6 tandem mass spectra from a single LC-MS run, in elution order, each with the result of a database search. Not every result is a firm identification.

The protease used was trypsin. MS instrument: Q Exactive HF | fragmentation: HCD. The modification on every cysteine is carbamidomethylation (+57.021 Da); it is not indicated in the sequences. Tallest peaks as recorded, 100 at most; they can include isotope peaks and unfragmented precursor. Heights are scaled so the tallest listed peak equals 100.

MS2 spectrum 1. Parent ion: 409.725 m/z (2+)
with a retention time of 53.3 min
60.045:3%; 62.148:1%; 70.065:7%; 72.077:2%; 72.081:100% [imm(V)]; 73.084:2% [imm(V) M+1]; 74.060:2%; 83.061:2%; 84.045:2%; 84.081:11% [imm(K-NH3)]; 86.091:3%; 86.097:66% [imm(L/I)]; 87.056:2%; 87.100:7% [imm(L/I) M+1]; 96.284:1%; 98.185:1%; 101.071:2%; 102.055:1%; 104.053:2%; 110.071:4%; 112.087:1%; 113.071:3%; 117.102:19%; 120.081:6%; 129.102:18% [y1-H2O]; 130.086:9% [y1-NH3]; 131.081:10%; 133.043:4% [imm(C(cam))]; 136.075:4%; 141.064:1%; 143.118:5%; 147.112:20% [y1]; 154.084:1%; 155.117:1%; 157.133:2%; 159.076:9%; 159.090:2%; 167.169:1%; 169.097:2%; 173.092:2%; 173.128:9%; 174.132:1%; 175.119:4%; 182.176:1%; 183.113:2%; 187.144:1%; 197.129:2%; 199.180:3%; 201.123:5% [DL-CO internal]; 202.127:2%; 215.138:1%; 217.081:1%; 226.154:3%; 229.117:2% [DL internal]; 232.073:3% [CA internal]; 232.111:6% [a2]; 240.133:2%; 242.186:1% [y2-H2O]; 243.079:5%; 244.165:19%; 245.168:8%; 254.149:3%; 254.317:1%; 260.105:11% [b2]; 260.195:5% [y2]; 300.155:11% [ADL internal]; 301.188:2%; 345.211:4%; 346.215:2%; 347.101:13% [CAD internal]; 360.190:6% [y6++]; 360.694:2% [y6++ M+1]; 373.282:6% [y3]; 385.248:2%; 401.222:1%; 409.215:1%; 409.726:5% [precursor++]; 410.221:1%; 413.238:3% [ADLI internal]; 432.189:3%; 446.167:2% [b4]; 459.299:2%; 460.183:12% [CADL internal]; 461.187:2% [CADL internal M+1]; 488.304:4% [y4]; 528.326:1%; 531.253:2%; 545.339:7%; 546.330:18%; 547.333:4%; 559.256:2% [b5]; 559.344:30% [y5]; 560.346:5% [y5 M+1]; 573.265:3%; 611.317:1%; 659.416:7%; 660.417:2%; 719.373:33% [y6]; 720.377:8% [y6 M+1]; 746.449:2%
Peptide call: VCADLIK 95%
PTMs: only the fixed ones
Matched intensity: 63%

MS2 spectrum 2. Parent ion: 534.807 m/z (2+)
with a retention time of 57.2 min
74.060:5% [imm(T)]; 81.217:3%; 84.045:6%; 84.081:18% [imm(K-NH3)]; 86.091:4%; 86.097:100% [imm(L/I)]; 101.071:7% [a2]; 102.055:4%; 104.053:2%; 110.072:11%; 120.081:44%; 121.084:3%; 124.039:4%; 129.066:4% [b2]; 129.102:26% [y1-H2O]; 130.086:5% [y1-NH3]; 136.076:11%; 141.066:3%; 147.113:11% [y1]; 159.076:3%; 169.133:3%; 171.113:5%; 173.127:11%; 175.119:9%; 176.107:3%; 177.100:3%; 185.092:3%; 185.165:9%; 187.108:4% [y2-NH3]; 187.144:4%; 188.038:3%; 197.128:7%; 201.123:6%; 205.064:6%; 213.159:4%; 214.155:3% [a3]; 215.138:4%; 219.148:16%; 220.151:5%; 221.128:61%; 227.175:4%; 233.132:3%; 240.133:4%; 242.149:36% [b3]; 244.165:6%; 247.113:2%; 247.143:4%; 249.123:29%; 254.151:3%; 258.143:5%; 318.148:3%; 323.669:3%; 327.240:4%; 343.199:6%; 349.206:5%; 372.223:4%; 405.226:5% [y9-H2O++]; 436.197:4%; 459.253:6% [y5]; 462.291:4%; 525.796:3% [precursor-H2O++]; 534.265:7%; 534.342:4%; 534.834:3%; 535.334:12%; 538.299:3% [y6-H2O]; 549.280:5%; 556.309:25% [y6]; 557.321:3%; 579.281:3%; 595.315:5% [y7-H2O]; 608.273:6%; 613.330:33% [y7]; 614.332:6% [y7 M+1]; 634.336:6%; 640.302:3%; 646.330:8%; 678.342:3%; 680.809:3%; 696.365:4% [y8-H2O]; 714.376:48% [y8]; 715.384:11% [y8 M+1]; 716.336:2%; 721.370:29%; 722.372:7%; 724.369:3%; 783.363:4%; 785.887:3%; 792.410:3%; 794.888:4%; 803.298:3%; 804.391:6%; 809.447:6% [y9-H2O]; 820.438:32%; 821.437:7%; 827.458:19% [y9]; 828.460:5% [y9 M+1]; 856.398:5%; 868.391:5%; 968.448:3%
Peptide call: GAILTGPPGTGK 50% / GALLTGPPGTGK 50%
I/L variants: identical fragment masses.

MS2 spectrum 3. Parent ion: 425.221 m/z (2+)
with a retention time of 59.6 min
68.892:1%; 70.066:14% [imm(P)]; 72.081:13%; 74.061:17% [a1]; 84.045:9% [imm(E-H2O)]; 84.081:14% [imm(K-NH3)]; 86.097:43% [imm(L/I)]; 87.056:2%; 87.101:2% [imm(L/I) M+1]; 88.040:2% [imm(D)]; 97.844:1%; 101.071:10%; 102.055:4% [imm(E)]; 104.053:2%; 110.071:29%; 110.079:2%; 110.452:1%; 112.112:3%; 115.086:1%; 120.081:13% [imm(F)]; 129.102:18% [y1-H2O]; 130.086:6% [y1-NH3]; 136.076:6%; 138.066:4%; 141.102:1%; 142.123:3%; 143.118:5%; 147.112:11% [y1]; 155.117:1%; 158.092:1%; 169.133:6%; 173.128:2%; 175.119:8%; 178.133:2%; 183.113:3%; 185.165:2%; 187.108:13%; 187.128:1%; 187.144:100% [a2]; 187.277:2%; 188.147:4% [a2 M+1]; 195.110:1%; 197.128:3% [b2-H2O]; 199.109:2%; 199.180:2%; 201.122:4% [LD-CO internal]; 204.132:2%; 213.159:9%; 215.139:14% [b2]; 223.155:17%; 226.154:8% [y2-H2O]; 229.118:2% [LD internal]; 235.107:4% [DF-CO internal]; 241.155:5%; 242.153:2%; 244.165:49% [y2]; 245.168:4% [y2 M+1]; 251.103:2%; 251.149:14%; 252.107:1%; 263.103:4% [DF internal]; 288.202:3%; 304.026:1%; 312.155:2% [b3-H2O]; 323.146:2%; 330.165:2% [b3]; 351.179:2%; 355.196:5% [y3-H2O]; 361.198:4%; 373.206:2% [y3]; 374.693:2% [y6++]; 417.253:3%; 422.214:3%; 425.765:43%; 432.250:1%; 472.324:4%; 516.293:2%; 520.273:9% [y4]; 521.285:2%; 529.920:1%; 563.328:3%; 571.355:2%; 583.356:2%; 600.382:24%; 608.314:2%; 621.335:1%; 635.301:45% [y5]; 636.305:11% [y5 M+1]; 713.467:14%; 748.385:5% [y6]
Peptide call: TLDFEPK 95%
PTMs: none
Matched intensity: 59%

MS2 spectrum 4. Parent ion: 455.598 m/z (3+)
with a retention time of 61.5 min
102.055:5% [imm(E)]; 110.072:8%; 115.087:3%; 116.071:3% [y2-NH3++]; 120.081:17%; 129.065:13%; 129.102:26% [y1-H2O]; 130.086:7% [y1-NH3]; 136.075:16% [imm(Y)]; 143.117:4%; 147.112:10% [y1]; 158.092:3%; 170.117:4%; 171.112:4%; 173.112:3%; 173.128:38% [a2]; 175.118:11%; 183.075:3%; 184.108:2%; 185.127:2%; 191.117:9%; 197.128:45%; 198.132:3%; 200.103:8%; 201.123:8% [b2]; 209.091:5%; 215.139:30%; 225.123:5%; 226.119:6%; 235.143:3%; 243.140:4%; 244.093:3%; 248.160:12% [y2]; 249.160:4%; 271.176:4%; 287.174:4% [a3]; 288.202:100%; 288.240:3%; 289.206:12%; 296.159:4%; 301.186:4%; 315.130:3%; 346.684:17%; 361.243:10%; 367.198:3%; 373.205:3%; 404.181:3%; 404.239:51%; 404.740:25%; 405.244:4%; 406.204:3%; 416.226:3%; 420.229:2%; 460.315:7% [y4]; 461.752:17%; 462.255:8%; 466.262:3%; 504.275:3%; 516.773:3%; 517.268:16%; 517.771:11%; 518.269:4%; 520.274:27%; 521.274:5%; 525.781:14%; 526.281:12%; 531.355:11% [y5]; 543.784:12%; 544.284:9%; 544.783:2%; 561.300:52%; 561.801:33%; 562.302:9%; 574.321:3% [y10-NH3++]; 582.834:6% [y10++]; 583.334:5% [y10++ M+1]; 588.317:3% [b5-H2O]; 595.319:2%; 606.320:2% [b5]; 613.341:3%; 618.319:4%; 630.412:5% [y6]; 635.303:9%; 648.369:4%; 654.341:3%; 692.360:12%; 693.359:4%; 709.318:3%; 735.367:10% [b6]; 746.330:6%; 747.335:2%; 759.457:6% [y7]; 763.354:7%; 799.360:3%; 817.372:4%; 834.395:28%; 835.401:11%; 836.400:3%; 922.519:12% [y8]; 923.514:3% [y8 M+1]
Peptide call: SLNKYEVAIVTK 95%
PTMs: none
Matched intensity: 20%

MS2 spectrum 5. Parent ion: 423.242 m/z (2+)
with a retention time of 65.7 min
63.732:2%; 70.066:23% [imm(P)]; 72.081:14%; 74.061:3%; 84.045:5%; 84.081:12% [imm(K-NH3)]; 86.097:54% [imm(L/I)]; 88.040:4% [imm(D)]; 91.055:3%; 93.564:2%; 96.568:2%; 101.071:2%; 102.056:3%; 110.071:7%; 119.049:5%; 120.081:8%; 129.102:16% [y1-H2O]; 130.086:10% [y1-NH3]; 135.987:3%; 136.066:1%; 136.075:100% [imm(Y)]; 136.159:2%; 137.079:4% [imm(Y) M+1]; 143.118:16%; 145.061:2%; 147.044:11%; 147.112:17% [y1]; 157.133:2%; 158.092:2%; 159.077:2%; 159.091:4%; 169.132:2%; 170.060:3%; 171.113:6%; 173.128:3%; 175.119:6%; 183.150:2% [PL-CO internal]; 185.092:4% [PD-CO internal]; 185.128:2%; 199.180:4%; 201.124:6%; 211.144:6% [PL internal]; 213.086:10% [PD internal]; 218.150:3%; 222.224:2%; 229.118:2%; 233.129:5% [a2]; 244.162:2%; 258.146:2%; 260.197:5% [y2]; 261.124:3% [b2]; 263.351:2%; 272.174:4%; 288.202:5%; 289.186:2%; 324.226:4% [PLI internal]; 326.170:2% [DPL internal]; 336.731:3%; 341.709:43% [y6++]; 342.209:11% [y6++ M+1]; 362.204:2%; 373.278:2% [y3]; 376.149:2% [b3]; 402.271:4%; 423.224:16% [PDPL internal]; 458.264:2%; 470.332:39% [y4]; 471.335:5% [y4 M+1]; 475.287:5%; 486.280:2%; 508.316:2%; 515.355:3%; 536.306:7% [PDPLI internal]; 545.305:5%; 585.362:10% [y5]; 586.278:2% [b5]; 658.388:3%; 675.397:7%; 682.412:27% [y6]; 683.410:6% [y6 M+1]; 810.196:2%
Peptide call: YPDPLIK 90%
PTMs: none
Matched intensity: 70%

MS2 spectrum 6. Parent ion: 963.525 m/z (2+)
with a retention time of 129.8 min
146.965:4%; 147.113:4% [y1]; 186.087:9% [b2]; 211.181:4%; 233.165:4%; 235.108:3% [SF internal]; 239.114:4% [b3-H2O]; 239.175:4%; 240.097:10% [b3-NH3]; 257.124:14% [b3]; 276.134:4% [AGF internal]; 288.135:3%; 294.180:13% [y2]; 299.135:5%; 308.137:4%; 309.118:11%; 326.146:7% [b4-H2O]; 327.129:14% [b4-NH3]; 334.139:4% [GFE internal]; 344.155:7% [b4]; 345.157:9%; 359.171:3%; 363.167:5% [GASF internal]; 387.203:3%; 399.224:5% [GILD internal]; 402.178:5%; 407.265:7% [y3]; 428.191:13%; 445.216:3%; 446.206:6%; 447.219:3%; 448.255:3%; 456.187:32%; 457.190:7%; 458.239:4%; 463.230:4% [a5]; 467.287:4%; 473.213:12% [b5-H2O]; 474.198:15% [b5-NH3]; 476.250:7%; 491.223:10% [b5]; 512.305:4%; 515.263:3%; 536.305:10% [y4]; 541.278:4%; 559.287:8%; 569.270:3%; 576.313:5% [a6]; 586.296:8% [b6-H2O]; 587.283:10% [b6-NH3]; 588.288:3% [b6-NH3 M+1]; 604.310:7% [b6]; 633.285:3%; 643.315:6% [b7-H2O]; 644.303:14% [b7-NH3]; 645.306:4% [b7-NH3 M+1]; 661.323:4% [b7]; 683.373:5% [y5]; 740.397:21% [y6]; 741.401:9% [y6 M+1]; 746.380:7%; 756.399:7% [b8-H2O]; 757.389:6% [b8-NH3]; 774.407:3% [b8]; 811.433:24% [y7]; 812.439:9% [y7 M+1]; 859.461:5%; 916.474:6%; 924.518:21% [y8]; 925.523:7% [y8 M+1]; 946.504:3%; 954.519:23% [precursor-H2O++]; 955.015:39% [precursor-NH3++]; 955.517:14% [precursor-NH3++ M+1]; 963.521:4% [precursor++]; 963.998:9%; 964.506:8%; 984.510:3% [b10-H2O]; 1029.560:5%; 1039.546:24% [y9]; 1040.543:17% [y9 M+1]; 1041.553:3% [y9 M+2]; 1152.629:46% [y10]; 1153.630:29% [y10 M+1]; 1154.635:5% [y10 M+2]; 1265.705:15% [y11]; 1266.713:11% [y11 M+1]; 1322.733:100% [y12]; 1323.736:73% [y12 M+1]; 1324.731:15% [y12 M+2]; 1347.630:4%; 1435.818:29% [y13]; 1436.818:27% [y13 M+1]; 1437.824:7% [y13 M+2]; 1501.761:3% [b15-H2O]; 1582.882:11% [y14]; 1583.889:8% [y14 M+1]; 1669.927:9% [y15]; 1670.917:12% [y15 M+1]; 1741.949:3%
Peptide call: QGASFIGILDIAGFEIFK 99%
PTMs: none
Matched intensity: 80%